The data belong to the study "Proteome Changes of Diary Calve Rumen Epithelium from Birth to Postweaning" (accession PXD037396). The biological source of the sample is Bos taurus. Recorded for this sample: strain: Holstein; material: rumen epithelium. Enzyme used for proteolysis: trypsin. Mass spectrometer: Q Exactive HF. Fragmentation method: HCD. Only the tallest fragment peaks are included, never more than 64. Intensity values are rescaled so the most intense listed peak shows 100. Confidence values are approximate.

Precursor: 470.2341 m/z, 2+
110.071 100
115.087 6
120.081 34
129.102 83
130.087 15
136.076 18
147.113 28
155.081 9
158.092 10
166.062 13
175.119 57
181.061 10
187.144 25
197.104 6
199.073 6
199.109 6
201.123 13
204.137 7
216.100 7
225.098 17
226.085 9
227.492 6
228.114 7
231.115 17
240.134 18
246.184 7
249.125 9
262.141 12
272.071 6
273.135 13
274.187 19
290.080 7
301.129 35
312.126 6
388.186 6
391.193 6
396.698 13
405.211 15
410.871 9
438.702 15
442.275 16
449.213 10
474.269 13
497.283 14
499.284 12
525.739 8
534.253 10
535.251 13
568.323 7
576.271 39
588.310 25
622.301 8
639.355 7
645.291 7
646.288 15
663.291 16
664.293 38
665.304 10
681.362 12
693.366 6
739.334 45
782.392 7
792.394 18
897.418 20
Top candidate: FKEC[+57.0215]LDK
Match probability: 0.99
PTMs: carbamidomethylation on C4
Chemical formula: C41H66N10O13S
Mass error: +0.5 ppm
Matched intensity: 27%
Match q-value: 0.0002
From protein: N-alpha-acetyltransferase 15, NatA auxiliary subunit (NAA15, A0AAA9RY84)
Taxon: Bos taurus
Marked peaks:
110.071 100 unknown
115.087 6 unknown
120.081 34 F immonium
129.102 83 y1-H2O
130.087 15 y1-NH3
136.076 18 unknown
147.113 28 y1
155.081 9 unknown
158.092 10 unknown
166.062 13 unknown
175.119 57 unknown
181.061 10 unknown
187.144 25 unknown
197.104 6 unknown
199.073 6 unknown
199.109 6 unknown
201.123 13 unknown
204.137 7 unknown
216.100 7 unknown
225.098 17 unknown
226.085 9 unknown
227.492 6 unknown
228.114 7 unknown
231.115 17 unknown
240.134 18 unknown
246.184 7 unknown
249.125 9 unknown
262.141 12 y2
272.071 6 unknown
273.135 13 unknown
274.187 19 unknown
290.080 7 unknown
301.129 35 unknown
312.126 6 unknown
388.186 6 b3-NH3
391.193 6 unknown
396.698 13 y6++
405.211 15 b3
410.871 9 unknown
438.702 15 unknown
442.275 16 unknown
449.213 10 unknown
474.269 13 unknown
497.283 14 unknown
499.284 12 unknown
525.739 8 unknown
534.253 10 unknown
535.251 13 y4
568.323 7 unknown
576.271 39 unknown
588.310 25 unknown
622.301 8 unknown
639.355 7 unknown
645.291 7 unknown
646.288 15 y5-H2O
663.291 16 unknown
664.293 38 y5
665.304 10 unknown
681.362 12 unknown
693.366 6 unknown
739.334 45 unknown
782.392 7 unknown
792.394 18 y6
897.418 20 unknown